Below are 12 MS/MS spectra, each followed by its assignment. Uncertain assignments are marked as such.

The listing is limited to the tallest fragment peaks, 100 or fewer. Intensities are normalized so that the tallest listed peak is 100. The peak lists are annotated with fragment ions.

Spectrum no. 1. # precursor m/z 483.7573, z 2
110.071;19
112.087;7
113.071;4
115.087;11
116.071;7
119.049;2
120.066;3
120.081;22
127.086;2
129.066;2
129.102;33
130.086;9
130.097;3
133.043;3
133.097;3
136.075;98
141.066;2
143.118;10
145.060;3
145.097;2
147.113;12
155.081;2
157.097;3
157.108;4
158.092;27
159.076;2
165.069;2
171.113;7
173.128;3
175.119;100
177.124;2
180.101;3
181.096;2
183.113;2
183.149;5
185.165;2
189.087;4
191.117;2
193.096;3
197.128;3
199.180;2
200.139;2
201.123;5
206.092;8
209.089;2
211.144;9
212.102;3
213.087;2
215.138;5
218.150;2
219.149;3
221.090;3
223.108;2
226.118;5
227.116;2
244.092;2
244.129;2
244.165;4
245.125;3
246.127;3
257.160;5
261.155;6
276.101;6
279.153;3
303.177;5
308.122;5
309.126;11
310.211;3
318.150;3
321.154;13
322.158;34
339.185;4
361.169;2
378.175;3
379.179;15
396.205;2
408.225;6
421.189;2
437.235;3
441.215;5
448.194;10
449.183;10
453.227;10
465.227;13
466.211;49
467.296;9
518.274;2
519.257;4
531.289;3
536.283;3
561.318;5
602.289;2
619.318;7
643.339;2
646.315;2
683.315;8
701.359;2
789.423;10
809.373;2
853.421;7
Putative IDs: unidentified

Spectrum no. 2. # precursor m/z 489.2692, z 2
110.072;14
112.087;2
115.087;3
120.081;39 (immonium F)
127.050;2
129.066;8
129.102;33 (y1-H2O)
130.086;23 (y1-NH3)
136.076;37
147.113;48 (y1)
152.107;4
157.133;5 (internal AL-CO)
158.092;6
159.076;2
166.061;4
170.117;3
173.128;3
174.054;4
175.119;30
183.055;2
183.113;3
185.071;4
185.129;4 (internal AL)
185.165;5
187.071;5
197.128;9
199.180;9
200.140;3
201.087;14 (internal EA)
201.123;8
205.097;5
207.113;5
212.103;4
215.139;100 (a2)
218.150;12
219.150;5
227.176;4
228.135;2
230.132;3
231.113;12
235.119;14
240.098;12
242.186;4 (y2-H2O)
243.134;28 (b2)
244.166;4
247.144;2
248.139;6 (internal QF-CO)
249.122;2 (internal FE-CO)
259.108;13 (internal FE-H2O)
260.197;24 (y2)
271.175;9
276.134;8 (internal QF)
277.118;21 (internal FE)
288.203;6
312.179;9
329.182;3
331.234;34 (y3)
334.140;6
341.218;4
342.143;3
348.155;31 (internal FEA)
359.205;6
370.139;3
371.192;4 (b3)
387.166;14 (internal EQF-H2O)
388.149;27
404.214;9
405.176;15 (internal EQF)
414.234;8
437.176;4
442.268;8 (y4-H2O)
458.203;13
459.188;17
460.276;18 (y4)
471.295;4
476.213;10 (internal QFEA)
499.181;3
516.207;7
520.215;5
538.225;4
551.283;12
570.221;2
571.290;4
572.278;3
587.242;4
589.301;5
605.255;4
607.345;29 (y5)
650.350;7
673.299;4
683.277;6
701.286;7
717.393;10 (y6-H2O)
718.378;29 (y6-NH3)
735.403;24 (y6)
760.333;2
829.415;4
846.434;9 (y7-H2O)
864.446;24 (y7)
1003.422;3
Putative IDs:
1. LEQFEALK (high)
Chemical formula: C45H72N10O14
Calculated monoisotopic mass: 976.5229 Da

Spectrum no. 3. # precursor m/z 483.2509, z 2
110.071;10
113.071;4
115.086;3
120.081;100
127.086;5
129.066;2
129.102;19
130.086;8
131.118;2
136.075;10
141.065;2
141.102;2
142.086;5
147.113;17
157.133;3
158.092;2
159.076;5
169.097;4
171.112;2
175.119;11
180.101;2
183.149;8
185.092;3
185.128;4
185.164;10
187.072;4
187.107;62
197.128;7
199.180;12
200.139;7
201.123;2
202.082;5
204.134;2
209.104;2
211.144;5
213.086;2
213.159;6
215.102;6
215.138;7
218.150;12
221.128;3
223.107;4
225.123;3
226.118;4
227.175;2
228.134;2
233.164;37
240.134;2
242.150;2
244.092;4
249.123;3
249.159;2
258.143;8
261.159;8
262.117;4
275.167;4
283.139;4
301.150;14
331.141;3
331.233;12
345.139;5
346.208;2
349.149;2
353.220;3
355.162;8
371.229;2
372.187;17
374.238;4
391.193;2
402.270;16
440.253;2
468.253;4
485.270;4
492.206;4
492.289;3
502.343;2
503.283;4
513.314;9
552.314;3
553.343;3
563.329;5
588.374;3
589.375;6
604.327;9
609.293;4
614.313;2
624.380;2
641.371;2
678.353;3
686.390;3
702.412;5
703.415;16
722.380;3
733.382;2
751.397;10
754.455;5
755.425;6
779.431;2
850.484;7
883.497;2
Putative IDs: no peptide assigned

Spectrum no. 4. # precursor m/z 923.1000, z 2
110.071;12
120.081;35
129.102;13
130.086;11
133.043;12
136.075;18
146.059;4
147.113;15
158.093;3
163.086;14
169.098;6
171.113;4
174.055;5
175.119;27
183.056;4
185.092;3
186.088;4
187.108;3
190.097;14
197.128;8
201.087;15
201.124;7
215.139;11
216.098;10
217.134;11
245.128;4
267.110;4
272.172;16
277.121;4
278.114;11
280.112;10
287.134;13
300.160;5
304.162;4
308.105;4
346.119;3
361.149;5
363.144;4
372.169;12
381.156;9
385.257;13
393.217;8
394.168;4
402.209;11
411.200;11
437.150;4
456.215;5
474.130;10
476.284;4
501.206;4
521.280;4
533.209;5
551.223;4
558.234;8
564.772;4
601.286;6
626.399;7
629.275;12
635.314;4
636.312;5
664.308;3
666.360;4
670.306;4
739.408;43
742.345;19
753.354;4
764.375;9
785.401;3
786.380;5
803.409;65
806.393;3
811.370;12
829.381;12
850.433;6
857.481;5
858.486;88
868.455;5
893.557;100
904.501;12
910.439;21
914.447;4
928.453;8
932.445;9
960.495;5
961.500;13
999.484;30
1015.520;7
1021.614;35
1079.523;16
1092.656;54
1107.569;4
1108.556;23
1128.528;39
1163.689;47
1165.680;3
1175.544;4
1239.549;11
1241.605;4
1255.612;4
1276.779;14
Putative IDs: no confident match

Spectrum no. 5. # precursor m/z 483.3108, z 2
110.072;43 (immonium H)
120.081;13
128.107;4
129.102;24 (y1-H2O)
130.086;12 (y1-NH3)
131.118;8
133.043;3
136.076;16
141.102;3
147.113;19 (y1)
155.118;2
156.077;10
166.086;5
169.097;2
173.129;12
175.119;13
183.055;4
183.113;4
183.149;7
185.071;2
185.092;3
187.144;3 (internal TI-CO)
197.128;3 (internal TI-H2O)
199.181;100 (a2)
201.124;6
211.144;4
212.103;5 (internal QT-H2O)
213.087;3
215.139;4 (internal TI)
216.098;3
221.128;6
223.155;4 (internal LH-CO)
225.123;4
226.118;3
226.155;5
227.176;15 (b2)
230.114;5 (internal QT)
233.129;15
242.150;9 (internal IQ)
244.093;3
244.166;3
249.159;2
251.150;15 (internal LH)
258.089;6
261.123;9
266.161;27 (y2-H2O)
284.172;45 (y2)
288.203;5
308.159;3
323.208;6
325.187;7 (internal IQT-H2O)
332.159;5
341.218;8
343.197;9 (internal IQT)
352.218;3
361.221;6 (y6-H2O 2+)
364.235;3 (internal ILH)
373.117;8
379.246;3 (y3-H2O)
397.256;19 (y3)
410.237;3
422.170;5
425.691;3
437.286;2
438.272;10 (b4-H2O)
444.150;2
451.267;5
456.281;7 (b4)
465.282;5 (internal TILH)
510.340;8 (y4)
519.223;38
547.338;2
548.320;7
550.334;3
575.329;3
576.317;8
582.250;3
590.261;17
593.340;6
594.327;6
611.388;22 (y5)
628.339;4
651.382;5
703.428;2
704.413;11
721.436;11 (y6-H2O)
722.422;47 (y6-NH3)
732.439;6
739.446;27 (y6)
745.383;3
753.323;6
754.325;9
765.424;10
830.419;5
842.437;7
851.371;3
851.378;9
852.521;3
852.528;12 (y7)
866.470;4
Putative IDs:
1. IIQTILHK (high)
Chemical formula: C45H80N12O11
Calculated monoisotopic mass: 964.6070 Da

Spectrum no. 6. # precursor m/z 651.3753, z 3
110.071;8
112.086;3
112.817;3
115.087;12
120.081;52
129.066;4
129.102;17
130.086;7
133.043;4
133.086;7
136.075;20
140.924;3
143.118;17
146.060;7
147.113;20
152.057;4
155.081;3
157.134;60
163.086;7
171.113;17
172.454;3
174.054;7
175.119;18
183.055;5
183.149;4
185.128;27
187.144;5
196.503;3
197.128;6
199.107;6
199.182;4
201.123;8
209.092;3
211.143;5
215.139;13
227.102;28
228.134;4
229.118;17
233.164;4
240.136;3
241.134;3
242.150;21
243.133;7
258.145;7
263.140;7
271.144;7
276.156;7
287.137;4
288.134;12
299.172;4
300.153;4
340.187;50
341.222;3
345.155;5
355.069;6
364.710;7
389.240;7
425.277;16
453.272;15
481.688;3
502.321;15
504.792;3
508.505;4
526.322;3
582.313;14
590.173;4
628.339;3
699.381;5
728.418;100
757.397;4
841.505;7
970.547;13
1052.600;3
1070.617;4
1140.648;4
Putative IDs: unassigned

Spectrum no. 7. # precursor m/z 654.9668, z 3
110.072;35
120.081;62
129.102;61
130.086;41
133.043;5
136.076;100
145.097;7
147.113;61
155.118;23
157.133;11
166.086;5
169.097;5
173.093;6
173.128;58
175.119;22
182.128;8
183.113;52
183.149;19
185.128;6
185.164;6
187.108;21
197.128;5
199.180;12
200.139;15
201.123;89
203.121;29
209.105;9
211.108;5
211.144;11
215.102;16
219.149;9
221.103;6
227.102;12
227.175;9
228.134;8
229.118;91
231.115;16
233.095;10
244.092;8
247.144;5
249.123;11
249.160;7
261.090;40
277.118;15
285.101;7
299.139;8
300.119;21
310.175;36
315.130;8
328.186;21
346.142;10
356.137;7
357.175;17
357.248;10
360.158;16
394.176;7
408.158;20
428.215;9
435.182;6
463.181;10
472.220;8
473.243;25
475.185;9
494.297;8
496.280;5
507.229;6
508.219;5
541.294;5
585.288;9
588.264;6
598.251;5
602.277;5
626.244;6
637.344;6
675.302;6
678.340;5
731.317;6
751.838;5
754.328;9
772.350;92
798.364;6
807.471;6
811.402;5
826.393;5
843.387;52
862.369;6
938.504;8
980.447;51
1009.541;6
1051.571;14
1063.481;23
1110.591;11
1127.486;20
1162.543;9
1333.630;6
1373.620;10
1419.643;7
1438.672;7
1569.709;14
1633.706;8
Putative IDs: none found

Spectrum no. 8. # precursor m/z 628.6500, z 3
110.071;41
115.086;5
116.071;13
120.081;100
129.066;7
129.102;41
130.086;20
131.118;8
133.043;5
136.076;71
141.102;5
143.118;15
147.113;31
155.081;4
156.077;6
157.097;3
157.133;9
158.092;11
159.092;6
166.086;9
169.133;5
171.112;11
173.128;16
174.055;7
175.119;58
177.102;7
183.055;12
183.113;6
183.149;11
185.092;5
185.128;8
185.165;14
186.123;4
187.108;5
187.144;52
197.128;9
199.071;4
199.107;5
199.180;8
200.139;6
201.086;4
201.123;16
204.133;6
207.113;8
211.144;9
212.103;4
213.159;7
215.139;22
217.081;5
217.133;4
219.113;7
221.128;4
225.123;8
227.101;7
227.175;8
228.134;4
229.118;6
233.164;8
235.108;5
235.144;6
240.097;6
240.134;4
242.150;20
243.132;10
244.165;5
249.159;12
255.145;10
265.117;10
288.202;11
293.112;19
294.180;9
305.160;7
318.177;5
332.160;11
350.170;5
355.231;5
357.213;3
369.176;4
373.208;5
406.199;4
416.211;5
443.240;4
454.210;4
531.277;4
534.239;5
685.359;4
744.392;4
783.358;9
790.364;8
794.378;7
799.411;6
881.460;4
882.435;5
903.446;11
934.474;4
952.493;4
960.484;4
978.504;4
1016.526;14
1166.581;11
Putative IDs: unassigned

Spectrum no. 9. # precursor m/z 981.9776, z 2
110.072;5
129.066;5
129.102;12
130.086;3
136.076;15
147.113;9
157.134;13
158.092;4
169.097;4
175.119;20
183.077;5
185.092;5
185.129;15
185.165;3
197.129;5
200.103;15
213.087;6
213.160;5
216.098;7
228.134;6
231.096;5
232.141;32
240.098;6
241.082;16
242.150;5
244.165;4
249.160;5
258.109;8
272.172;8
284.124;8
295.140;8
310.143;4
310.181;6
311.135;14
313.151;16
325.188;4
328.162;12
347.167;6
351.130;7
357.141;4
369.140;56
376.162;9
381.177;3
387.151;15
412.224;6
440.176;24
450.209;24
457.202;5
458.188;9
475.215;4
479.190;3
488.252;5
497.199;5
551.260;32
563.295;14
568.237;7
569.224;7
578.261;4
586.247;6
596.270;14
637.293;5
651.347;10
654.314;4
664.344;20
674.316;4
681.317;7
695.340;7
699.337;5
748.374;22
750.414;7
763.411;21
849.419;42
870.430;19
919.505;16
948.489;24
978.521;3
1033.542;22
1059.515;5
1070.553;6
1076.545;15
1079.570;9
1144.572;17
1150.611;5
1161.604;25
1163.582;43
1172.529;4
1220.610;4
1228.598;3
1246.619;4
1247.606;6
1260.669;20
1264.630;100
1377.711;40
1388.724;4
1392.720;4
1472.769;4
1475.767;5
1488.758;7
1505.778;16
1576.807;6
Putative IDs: not identified

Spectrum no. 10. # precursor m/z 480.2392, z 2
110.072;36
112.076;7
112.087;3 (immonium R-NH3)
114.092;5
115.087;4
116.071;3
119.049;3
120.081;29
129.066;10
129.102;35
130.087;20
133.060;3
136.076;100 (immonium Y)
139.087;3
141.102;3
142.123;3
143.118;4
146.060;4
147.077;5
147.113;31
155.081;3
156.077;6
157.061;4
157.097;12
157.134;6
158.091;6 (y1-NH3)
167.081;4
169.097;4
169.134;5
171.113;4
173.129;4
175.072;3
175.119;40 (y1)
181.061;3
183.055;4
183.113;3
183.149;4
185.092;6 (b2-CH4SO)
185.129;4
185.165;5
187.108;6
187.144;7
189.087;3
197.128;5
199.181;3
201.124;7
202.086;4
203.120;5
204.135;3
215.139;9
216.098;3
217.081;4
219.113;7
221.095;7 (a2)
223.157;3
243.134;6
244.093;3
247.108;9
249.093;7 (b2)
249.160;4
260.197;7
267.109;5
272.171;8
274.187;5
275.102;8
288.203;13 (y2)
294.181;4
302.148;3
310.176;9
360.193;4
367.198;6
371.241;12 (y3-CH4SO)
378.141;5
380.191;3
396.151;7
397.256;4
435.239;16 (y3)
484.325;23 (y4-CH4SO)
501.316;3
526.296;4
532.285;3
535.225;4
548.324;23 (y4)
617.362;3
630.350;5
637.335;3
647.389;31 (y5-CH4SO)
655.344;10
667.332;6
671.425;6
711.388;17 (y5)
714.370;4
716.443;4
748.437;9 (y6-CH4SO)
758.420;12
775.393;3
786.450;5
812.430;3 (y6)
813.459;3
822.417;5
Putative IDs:
1. M(ox)TYLM(ox)IR (fairly high)
Chemical formula: C41H70N10O12S2
Calculated monoisotopic mass: 958.4616 Da

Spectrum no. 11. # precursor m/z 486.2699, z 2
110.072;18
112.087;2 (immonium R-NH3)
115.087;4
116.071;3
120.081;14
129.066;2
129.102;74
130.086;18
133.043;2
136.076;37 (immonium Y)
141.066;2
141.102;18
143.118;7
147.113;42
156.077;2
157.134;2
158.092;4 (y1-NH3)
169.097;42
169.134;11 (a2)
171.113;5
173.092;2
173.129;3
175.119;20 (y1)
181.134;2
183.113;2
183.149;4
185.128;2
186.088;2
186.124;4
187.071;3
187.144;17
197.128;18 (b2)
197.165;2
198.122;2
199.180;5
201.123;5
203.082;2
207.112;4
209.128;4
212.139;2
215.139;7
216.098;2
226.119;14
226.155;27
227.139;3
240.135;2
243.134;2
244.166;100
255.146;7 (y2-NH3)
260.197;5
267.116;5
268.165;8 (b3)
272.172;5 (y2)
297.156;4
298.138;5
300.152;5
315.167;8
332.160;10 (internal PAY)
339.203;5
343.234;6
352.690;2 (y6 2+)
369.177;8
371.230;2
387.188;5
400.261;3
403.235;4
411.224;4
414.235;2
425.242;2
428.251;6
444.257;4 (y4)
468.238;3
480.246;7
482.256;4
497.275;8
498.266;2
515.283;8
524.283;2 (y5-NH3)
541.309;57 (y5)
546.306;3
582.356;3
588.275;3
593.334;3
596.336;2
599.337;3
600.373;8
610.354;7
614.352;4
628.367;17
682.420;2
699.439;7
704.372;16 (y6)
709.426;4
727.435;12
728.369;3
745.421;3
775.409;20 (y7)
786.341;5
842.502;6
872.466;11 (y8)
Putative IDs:
1. VPAYPATPR (high)
Chemical formula: C45H70N12O12
Calculated monoisotopic mass: 970.5236 Da

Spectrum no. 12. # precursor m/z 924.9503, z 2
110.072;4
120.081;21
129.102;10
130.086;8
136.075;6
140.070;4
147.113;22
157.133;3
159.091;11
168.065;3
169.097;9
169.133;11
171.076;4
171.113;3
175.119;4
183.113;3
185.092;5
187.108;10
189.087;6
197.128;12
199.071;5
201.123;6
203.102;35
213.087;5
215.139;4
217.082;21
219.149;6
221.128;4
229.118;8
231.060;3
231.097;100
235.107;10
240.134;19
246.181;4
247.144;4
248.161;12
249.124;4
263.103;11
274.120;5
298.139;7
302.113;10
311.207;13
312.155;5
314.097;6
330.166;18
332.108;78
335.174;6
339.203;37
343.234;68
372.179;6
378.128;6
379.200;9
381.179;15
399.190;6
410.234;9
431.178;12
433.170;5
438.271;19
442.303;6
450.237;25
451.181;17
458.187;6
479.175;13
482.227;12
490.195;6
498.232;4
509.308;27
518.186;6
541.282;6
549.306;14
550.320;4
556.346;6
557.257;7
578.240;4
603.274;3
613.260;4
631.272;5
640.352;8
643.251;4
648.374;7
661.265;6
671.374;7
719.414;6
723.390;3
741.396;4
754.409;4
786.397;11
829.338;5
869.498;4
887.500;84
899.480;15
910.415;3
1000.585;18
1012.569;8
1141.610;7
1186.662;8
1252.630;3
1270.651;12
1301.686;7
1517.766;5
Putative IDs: no peptide assigned

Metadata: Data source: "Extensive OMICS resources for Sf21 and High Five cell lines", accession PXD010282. Organisms in this study: Spodoptera frugiperda and Trichoplusia ni. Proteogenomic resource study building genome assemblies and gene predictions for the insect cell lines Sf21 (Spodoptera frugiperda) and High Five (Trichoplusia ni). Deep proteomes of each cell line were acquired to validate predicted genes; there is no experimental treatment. The digestion used trypsin. Processing: isotope clusters collapsed and converted to charge 1; other peaks left as measured.